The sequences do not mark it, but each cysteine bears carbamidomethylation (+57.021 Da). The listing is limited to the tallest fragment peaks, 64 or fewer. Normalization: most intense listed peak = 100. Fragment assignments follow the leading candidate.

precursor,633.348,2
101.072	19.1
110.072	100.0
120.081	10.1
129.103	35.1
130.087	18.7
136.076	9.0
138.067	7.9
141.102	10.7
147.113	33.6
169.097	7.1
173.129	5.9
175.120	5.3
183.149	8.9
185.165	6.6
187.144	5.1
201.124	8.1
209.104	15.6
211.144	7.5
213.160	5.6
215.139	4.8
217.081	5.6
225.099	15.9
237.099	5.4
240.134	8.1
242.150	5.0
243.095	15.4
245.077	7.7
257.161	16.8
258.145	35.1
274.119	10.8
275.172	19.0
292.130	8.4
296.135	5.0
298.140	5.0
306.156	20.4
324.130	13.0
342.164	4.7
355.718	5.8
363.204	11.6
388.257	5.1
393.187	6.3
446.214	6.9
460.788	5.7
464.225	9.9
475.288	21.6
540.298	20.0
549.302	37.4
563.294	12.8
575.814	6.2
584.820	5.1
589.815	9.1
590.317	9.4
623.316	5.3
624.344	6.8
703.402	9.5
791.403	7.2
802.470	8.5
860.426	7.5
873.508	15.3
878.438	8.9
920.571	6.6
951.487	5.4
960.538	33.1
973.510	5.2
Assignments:
  147.113 y1
  275.172 y2
  388.257 y3
  475.288 y4
  590.317 y5
  703.402 y6
  802.470 y7
  873.508 y8
  960.538 y9
  549.302 y10++
  584.820 y11++
  169.097 b2
  306.156 b3
  393.187 b4
  464.225 b5
  563.294 b6
  791.403 b8
  878.438 b9
  129.103 y1-H2O
  130.087 y1-NH3
  257.161 y2-H2O
  258.145 y2-NH3
  540.298 y10-H2O++
  575.814 y11-H2O++
  446.214 b5-H2O
  860.426 b9-H2O
  973.510 b10-H2O
  141.102 a2
  624.344 prec-H2O++
  173.129 int SL-CO
  185.165 int VL-CO
  201.124 int SL
  209.104 int AH
  213.160 int VL
  225.099 int HS
  242.150 int LQ
  296.135 int AHS
  101.072 immonium Q
  110.072 immonium H
Top hit: PAHSAVLDSLQK - firm
Chemical formula: C55H92N16O18
Calculated mass: 1264.6776 Da
Explained intensity: 77%
Backbone bonds with an ion: 11 of 11
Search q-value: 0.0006
Protein's organism: Caenorhabditis elegans
Precursor neutral mass: 1264.681 Da
Order not shown by the fragments: none

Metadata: The study covers Caenorhabditis elegans and Homo sapiens. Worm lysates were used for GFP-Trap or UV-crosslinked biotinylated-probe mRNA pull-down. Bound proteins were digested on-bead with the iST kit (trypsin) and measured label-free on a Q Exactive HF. The sample was digested using trypsin. MS instrument: Q Exactive HF | fragmentation: HCD.